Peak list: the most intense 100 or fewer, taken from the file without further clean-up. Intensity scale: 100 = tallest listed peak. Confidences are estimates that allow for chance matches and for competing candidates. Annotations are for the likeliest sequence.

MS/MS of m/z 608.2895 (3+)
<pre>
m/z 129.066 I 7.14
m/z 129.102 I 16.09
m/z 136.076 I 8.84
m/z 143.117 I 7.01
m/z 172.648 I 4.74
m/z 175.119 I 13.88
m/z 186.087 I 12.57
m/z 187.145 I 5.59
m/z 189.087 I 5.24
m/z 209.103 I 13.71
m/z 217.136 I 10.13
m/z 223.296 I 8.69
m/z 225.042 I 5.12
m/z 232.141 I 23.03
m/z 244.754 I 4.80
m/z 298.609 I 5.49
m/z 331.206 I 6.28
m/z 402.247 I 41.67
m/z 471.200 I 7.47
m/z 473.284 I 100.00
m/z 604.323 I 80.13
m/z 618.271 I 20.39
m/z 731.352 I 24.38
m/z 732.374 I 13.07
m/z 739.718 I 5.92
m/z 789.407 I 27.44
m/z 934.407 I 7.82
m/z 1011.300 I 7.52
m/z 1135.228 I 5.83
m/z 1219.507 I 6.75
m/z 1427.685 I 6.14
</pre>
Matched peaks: 175.119 y1, 232.141 y2, 331.206 y3, 402.247 y4, 473.284 y5, 604.323 y6, 732.374 y7, 789.407 y8, 209.103 b2, 471.200 b4, 618.271 b5, 731.352 b6, 186.087 int(GQ)
Matches:
1. AHDFFLSDTGQMAAVGR (confident)
Chemical formula: C79H119N23O25S
Calculated monoisotopic mass: 1821.8468 Da
Precursor error: -0.1 ppm
Matched intensity: 75%
Species: Nitrososphaera viennensis
Neutral mass: 1821.847 Da
Residues whose order the peaks leave open: A1-H2, D3-F4, S7-T9

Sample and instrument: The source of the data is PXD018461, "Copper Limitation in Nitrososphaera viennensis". Sample from Nitrososphaera viennensis EN76. Experimental condition: strain: EN76; material: cells; treatment: copper limitation (TETA chelator); time: 13 days; extract: TRIzol protein extract. Enzyme: trypsin. Recorded on Q Exactive Plus. Fragment peaks have been charge-reduced to 1+ wherever their charge could be determined.